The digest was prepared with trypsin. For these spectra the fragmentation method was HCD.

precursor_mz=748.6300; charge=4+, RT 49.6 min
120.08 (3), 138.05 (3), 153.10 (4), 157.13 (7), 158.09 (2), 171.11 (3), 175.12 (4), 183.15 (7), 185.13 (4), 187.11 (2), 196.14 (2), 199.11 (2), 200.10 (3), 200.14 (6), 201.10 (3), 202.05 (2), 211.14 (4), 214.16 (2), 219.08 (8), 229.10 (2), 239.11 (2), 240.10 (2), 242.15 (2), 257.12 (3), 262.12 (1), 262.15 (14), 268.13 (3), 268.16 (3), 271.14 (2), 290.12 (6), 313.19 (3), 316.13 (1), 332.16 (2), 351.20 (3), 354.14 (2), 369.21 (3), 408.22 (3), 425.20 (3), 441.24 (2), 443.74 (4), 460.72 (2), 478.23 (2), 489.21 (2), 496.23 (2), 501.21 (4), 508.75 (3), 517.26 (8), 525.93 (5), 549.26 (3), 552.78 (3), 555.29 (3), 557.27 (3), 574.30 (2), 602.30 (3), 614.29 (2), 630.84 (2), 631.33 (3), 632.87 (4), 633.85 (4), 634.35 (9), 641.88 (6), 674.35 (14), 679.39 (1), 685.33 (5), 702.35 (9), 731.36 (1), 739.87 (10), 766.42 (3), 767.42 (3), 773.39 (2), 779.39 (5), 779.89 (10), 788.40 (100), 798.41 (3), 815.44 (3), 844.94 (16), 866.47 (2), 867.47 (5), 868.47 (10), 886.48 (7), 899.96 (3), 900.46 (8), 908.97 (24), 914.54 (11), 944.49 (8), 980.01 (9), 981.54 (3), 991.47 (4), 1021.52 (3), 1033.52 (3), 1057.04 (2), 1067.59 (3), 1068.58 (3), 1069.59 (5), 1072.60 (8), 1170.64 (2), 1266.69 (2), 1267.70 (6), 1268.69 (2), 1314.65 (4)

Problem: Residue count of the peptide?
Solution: Length: 27 residues.

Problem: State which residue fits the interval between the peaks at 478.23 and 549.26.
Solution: The step is 71.03; alanine (A) has residue mass 71.04 and matches it.

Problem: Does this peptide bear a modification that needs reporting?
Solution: Yes. The peptide carries the following: oxidation on M9.

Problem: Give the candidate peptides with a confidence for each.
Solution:
  ALQQNFLAM(+15.99)AAQLPMSIRINSQASESR [99%]

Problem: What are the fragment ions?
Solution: 120.08 is imm. F | 157.13 is a2 | 158.09 is y1-17 | 175.12 is y1 | 183.15 is int. LP-28 | 185.13 is b2 | 200.10 is int. AQ | 201.10 is int. PM-28 | 211.14 is int. LP | 214.16 is int. LQ-28 | 219.08 is int. AM(+15.99) | 229.10 is int. PM | 242.15 is int. LQ | 257.12 is int. QQ | 262.15 is y2 | 271.14 is int. AAQ | 290.12 is int. AM(+15.99)A | 313.19 is b3 | 316.13 is int. PMS | 332.16 is int. LAM(+15.99) | 441.24 is b4 | 478.23 is y4 | 525.93 is y14^3+ | 549.26 is y5 | 555.29 is b5 | 574.30 is y10^2+ | 630.84 is y11^2+ | 674.35 is y12^2+ | 685.33 is b6-17 | 702.35 is b6 | 731.36 is y13-17^2+ | 739.87 is y13^2+ | 779.39 is y14-18^2+ | 779.89 is y14-17^2+ | 788.40 is y14^2+ | 798.41 is b7-17 | 815.44 is b7 | 844.94 is y15^2+ | 886.48 is b8 | 899.96 is y16-18^2+ | 900.46 is y16-17^2+ | 908.97 is y16^2+ | 944.49 is y17^2+ | 980.01 is y18^2+ | 991.47 is y9 | 1033.52 is b9